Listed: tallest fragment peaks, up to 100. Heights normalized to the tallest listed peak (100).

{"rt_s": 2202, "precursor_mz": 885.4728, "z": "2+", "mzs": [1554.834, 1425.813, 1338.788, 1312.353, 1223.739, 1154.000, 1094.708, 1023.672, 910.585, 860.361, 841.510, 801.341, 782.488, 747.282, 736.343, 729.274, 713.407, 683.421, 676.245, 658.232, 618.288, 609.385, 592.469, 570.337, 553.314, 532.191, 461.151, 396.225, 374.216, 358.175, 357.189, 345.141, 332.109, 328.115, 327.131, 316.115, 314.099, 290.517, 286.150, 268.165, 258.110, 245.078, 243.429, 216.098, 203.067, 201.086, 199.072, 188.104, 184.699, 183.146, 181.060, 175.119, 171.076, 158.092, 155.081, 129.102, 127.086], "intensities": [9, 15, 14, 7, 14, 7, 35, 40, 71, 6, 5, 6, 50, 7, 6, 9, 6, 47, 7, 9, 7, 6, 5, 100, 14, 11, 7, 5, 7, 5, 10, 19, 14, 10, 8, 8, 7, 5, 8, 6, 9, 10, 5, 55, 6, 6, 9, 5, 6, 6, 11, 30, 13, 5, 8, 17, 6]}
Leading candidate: SQESDEAIKVIPVAQR
Reliability: secure
Formula: C75H128N22O27; Precursor error: -0.5 ppm; Bonds covered: 12 of 15; Protein match: Osteopontin (Spp1, P08721); Residues: 180-195; Order not shown by the fragments: S1-Q2, P12-V13, A14-Q15
Marked peaks:
175.12,y1
374.22,y3
570.34,y5
683.42,y6
782.49,y7
910.59,y8
1023.67,y9
1094.71,y10
1223.74,y11
1338.79,y12
1425.81,y13
713.41,y13 2+
216.10,b2
345.14,b3
676.25,b6
747.28,b7
860.36,b8
158.09,y1-NH3
286.15,y2-NH3
357.19,y3-NH3
553.31,y5-NH3
199.07,b2-NH3
327.13,b3-H2O
328.12,b3-NH3
658.23,b6-H2O
729.27,b7-H2O
188.10,a2
201.09,int(EA)
203.07,int(SD)
245.08,int(DE)
258.11,int(QE)
268.17,int(PVA)
314.10,int(ESD-H2O)
316.12,int(DEA)
332.11,int(ESD)
396.23,int(PVAQ)
461.15,int(ESDE)

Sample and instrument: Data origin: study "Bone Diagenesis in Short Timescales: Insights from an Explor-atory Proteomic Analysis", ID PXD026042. Origin (species): Rattus rattus. Bone decalcified in 10% formic acid; the insoluble pellet was extracted with guanidine hydrochloride, buffer-exchanged, reduced, alkylated, trypsin-digested and C18-desalted; nanoLC-MS/MS on a Q Exactive Plus with a top-10 DDA method. Sample details: material: limb bone; extract: acid-insoluble guanidine hydrochloride extract. Digestion was done with trypsin.